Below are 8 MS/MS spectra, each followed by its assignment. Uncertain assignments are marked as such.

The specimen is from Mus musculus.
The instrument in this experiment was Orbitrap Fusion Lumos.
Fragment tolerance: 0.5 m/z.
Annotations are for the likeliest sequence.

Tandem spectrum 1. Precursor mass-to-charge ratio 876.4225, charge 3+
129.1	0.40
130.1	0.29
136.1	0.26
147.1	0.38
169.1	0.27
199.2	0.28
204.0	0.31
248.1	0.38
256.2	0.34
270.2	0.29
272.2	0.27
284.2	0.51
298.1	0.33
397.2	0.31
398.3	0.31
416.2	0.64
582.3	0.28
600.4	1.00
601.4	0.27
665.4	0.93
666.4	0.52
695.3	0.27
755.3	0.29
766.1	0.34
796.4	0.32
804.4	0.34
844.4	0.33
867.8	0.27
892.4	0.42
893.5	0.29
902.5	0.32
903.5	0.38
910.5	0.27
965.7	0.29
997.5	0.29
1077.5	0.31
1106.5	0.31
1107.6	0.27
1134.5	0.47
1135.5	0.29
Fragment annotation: none made
Top candidate: no reliable match

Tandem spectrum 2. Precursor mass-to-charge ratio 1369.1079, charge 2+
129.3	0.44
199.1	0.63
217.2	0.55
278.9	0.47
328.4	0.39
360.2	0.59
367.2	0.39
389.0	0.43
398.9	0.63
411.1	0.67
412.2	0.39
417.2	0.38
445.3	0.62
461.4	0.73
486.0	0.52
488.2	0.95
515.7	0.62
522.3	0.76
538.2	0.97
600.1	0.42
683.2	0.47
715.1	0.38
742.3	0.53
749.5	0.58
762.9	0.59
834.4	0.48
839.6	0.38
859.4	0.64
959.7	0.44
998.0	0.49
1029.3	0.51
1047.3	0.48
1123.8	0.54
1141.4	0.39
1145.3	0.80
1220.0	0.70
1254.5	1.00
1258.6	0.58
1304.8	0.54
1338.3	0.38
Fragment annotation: none made
Top candidate: none found

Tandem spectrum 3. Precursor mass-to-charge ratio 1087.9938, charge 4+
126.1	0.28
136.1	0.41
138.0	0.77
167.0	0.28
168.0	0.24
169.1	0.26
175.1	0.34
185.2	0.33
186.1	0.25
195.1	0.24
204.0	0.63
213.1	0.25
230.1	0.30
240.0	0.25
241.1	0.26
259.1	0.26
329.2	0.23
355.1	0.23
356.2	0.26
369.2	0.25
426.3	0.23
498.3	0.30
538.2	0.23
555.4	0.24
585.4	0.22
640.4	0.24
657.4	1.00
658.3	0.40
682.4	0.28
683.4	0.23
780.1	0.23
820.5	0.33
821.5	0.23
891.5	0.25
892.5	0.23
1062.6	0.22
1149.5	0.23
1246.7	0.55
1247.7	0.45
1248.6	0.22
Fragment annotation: none made
Top candidate: no peptide assigned

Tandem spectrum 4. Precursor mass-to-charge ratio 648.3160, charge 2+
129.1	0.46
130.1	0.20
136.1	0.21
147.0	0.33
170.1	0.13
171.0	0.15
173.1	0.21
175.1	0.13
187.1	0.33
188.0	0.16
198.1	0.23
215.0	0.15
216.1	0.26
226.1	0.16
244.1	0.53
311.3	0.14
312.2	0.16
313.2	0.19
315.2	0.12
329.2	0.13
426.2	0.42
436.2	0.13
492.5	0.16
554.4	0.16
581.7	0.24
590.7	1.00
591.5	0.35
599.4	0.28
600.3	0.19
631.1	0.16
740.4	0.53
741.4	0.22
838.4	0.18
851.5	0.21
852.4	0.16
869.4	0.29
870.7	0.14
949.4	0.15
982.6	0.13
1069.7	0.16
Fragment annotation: 147.0 = y1+ +K | 129.1 = b2+ +AG | 216.1 = b3+ +S | 313.2 = b4+ +P | 869.4 = b10+ | 329.2 = y3-H3PO4+ | 982.6 = y10-H3PO4+ | 1069.7 = y11-H3PO4+ | 198.1 = b3-H2O+ | 851.5 = b10-H2O+ or y8-NH3+ | 599.4 = p-H3PO4++
Top candidate: AGSPDLGLASVT(+79.97)K (45%); alternatively AGSPDLGLAS(+79.97)VTK (40%); alternatively QSPLVT(+79.97)PGSTTK (10%)

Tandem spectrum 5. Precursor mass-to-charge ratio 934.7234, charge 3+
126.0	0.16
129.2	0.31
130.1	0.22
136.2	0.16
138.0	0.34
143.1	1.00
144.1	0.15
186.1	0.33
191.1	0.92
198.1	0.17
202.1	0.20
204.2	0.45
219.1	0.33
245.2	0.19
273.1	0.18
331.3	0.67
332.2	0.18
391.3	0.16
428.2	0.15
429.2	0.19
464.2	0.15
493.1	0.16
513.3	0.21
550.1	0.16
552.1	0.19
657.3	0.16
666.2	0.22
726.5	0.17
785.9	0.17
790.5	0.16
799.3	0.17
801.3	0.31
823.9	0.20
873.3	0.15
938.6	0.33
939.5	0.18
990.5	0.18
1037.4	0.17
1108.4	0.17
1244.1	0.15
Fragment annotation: none made
Top candidate: none found

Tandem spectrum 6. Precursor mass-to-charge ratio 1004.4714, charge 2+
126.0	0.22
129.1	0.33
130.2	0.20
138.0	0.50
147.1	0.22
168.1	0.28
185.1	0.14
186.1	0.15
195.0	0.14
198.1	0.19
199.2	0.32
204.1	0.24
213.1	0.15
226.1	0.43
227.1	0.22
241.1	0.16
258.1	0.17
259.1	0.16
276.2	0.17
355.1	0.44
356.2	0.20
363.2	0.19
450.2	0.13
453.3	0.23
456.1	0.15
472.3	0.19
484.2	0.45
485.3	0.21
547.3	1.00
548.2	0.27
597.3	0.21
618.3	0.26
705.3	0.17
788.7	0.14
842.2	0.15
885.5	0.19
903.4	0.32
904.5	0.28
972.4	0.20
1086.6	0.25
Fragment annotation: none made
Top candidate: unidentified

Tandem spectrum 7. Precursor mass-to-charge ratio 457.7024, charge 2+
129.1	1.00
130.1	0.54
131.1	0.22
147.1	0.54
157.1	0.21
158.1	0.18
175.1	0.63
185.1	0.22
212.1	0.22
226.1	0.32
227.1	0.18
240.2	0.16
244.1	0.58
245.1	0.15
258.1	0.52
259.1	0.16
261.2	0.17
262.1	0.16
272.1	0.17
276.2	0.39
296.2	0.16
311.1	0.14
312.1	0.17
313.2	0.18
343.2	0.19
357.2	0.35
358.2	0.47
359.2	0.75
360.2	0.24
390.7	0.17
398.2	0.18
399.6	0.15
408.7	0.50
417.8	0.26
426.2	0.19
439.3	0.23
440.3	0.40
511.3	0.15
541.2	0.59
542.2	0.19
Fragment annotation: 147.1 = y1+ +K | 129.1 = b2+ +GA | 244.1 = b3+ +D | 226.1 = b3-H2O+ | 408.7 = p-H3PO4++
Top candidate: GADKS(+79.97)TQK (85%); alternatively GADKST(+79.97)QK (15%)
Too few site-determining ions to place the modification firmly.
Formula: C33H60N11O17P | Bond coverage: 3 of 7 | Residues whose order the peaks leave open: G1-A2, K4-Q7

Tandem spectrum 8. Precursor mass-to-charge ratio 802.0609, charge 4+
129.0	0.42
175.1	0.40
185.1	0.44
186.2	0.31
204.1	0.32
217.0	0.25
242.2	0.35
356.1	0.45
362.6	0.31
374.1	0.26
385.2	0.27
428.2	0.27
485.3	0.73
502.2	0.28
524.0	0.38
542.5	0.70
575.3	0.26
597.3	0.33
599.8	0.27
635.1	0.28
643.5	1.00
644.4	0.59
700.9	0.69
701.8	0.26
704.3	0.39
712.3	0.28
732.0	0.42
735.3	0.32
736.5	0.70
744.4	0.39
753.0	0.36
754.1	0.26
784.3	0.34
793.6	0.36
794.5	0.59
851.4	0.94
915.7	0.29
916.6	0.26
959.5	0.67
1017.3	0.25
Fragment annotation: 175.1 = y1+ +R | 599.8 = y10++ | 643.5 = y11++ +S | 700.9 = y12++ +D | 736.5 = y13++ +A | 793.6 = y14++ +D | 851.4 = y15++ +D | 915.7 = y16++ +E | 959.5 = y17++ +S | 1017.3 = y18++ +D | 502.2 = b4+ | 597.3 = b5-H2O+ | 744.4 = b6-H2O+
Top candidate: DKEEIFGS(+79.97)DADSEDDADSDDEDRGQAHR picked at isotope +1 (95%)
Formula: C122H183N38O62P | Bond coverage: 11 of 27 | Organism: Mus musculus | Residues whose order the peaks leave open: D1-E4, I5-A10, D19-H27